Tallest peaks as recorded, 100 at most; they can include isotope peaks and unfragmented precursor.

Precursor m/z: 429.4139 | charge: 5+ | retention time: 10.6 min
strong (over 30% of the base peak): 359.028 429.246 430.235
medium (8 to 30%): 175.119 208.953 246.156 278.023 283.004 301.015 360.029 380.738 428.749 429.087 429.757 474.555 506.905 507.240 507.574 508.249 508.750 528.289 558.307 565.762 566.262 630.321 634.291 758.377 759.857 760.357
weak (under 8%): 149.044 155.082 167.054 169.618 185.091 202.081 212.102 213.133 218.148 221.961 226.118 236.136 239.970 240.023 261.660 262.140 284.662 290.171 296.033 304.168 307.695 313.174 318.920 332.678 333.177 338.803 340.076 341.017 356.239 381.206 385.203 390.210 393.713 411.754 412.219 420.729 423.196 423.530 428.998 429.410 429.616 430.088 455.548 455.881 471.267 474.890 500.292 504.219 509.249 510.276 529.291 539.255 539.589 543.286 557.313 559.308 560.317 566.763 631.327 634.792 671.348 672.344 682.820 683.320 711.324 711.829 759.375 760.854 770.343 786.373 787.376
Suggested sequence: RKADGPPGPHDGGDRPSAEAR, probability 99%
Elemental formula: C87H139N33O31; Monoisotopic mass: 2142.0315 Da; Intensity explained: 43%; Bonds covered: 13 of 20; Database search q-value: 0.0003; Order taken from the database: R1-A3, G12-D14, P16-E19
Ions assigned: 175.119 [y1]; 246.156 [y2]; 630.321 [y6]; 393.713 [y7(2+)]; 508.249 [y10(2+)]; 565.762 [y11(2+)]; 634.291 [y12(2+)]; 423.196 [y12(3+)]; 682.820 [y13(2+)]; 455.548 [y13(3+)]; 711.324 [y14(2+)]; 474.555 [y14(3+)]; 759.857 [y15(2+)]; 506.905 [y15(3+)]; 539.255 [y16(3+)]; 356.239 [b3]; 471.267 [b4]; 236.136 [b4(2+)]; 528.289 [b5]; 313.174 [b6(2+)]; 390.210 [b8(2+)]; 385.203 [y7-NH3(2+)]; 169.618 [b3-H2O(2+)]; 510.276 [b5-H2O]; 304.168 [b6-H2O(2+)]; 381.206 [b8-H2O(2+)]; 500.292 [a5]; 429.410 [precursor(5+)]; 155.082 [internal GP]; 185.091 [internal PS]; 504.219 [internal PGPHD]; 423.530 [y12(3+) 13C]; 455.881 [y13(3+) 13C]; 474.890 [y14(3+) 13C]; 507.240 [y15(3+) 13C]; 507.574 [y15(3+) 13C2]; 508.750 [y10(2+) 13C]; 509.249 [y10(2+) 13C2]; 529.291 [b5 13C]; 539.589 [y16(3+) 13C]; 566.262 [y11(2+) 13C]; 566.763 [y11(2+) 13C2]; 631.327 [y6 13C]; 634.792 [y12(2+) 13C]; 683.320 [y13(2+) 13C]; 711.829 [y14(2+) 13C]; 760.357 [y15(2+) 13C]; 760.854 [y15(2+) 13C2]

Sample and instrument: The sample derives from Homo sapiens. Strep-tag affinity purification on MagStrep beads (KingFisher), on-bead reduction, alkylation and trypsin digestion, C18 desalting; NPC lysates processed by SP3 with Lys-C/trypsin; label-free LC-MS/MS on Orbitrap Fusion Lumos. Sample details: method: Orbitrap Fusion Lumos, label-free. The digesting enzyme was trypsin. MS/MS fragmentation: HCD.